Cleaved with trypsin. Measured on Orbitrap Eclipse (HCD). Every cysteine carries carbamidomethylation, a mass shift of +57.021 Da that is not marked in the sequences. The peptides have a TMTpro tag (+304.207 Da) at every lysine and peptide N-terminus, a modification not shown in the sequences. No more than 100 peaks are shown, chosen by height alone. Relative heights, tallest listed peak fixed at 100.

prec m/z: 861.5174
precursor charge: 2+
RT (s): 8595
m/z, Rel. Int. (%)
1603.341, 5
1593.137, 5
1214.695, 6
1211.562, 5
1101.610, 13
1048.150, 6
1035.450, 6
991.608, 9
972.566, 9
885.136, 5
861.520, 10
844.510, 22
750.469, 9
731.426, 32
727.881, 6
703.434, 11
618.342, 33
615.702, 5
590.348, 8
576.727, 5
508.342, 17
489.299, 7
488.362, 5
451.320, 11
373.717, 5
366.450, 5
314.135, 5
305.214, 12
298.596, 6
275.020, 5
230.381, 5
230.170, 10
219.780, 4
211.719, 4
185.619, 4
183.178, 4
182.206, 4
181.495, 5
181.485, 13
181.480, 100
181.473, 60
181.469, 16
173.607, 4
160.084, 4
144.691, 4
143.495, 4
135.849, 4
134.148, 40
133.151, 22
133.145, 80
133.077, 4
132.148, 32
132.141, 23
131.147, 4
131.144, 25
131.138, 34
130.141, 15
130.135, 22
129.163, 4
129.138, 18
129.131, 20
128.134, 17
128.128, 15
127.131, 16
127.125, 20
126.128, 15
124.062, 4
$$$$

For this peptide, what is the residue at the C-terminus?
The residue is lysine (K).

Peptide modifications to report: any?
None.

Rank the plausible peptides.
PSEILQELGK
Reliability: 99%

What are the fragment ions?
133.15 reporter; 134.15 reporter; 131.14 reporter; 618.34 b3; 132.15 reporter; 731.43 b4; 131.14 reporter; 132.14 reporter; 130.14 reporter; 133.15 reporter; 844.51 b5; 127.13 reporter; 129.13 reporter; 129.14 reporter; 128.13 reporter; 508.34 y2; 127.13 reporter; 130.14 reporter; 128.13 reporter; 126.13 reporter; 1101.61 b7; 305.21 whole tag; 451.32 y1; 703.43 a4; 861.52 precursor^2+; 750.47 y4; 991.61 y6; 972.57 b6; 590.35 a3; 489.30 b2; 1214.70 b8; 131.15 reporter

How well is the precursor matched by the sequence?
Taking 861.5183 as the calculated m/z, the error equals -1.0 ppm.

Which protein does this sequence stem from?
Glutaminase kidney isoform, mitochondrial (GLS, O94925, Homo sapiens), residues 76 to 85; it is shared, with other genes numbering 1.

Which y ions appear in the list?
y1, y2, y4 and y6.

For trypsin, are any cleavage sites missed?
None present.